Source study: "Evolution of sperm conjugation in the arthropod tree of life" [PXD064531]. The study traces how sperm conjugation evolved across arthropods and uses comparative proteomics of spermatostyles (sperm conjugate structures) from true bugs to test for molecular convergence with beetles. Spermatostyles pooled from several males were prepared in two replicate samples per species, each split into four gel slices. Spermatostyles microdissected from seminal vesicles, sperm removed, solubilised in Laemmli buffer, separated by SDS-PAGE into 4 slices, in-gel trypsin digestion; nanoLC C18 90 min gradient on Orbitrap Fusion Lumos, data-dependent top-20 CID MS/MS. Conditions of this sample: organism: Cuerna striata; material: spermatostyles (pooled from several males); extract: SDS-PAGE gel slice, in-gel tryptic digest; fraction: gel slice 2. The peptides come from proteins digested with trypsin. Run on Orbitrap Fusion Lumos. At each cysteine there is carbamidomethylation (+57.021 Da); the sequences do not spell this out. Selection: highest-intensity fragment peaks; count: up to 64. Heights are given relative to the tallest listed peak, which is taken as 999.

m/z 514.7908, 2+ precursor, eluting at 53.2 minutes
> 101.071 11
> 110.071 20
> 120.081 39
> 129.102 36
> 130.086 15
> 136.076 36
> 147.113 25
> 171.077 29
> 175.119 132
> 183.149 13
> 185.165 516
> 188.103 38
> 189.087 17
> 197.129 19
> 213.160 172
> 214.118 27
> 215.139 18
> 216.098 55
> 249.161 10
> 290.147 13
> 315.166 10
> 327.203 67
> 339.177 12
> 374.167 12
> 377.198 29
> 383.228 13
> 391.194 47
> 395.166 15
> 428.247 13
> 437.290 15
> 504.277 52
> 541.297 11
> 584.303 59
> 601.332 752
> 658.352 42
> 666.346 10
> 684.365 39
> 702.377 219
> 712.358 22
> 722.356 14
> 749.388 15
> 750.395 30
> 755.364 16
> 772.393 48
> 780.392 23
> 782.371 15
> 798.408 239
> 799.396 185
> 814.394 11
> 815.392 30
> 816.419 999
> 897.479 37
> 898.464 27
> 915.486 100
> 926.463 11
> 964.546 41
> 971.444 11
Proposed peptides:
#1 LVNTPLTDR (prob. 99%)
Formula: C44H77N13O15 | Precursor error: +0.8 ppm | Matched intensity: 85% | Backbone bonds with an ion: 8 of 8 | Measured neutral mass: 1027.567 Da | Residues whose order the peaks leave open: none
Interpreted peaks: 175.12 [y1] | 185.17 [a2] | 188.10 [internal NT-28] | 197.13 [internal LT-18] | 213.16 [b2] | 214.12 [internal VN] | 215.14 [internal LT] | 216.10 [internal NT] | 290.15 [y2] | 315.17 [internal VNT] | 327.20 [b3] | 374.17 [y3-17] | 391.19 [y3] | 428.25 [b4] | 504.28 [y4] | 584.30 [y5-17] | 601.33 [y5] | 684.37 [y6-18] | 702.38 [y6] | 798.41 [y7-18] | 799.40 [y7-17] | 816.42 [y7] | 897.48 [y8-18] | 898.46 [y8-17] | 915.49 [y8]